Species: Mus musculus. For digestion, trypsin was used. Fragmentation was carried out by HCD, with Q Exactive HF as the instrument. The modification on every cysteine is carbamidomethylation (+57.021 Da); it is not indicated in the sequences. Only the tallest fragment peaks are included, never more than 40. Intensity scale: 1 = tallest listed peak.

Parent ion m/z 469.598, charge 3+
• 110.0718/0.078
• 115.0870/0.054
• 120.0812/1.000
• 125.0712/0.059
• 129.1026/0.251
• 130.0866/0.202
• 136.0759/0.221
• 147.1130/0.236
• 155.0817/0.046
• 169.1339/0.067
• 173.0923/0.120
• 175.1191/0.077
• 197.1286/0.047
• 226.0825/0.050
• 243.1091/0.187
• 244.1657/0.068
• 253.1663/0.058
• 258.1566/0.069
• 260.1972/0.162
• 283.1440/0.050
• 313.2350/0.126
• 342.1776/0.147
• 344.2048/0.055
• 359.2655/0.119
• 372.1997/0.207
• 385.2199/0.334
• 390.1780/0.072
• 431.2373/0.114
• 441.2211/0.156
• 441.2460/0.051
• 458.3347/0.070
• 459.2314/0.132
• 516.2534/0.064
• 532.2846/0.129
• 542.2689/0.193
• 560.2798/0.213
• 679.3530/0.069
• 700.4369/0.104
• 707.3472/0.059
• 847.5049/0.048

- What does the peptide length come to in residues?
  Residues: 12.

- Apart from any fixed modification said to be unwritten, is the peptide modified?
  No modifications to list.

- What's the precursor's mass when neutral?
  With 1.00728 as the proton mass, (m/z − 1.00728) × 3 = 1405.772 Da.

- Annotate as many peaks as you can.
  147.1130: y1 +K
260.1972: y2 +L
359.2655: y3 +V
458.3347: y4 +V
700.4369: y6 +NQ
847.5049: y7 +F
258.1566: b2 +RT
372.1997: b3 +N
459.2314: b4 +S
560.2798: b5 +T
707.3472: b6 +F
129.1026: y1-H2O
130.0866: y1-NH3
441.2211: b4-H2O
542.2689: b5-H2O
516.2534: b9-NH3(2+)
344.2048: a3
431.2373: a4
532.2846: a5
679.3530: a6
243.1091: int NQ
342.1776: int NQV
390.1780: int FNQ
441.2460: int NQVV
120.0812: imm. F

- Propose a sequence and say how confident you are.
  RTNSTFNQVVLK, 99%

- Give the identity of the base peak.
  mz=120.0812; ion=imm. F; description=the immonium ion of phenylalanine

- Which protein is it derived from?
  Large ribosomal subunit protein eL18 (Rpl18, P35980), residues 38 to 49.